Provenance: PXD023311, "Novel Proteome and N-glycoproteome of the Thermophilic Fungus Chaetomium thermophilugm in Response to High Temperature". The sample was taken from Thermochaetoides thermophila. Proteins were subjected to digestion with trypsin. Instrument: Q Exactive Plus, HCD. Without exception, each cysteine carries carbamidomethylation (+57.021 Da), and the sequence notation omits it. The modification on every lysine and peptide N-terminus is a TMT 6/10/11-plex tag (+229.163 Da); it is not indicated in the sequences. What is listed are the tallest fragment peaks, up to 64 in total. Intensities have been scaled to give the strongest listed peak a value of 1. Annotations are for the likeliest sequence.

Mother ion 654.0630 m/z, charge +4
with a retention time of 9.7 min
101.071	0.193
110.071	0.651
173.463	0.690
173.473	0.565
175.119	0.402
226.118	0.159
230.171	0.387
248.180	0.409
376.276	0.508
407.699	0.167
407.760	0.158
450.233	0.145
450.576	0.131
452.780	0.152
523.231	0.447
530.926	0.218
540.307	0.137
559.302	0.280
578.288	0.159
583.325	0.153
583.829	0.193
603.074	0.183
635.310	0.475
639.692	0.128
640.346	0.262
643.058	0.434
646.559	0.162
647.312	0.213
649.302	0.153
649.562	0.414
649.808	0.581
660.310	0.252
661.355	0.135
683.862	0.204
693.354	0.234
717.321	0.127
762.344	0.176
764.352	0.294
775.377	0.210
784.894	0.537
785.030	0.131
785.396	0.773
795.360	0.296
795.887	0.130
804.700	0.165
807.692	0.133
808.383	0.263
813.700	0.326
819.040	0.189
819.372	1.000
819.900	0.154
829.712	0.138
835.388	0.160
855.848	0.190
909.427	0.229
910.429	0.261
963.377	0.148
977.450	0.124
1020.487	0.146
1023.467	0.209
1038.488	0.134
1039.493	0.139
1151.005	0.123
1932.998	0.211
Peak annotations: 175.119 y1+ +R, 450.233 y4+ +STS, 578.288 y5+ +Q, 635.310 y6+ +G, 764.352 y7+ +E, 835.388 y8+ +A, 1023.467 y10+ +ST, 963.377 y19++, 452.780 b4++, 583.325 b7++ +SSS, 640.346 b8++ +N, 683.862 b9++ +S, 795.887 b11++ +SD[+21.9819], 649.562 precursor-H2O++++, 649.808 precursor-NH3++++, 101.071 Imm-Q, 230.171 intact tag, 583.829 b7++ isotope
Peptide candidates:
#1 TKSESSSNSSDSTAEGQSTSR plus a sodium ion in place of a proton (+21.982 Da), site not determined | fairly high
From protein: O-methyltransferase C-terminal domain-containing protein (CTHT_0014040, G0S1L6) | Residues: 66-86 | Precursor neutral mass: 2612.223 Da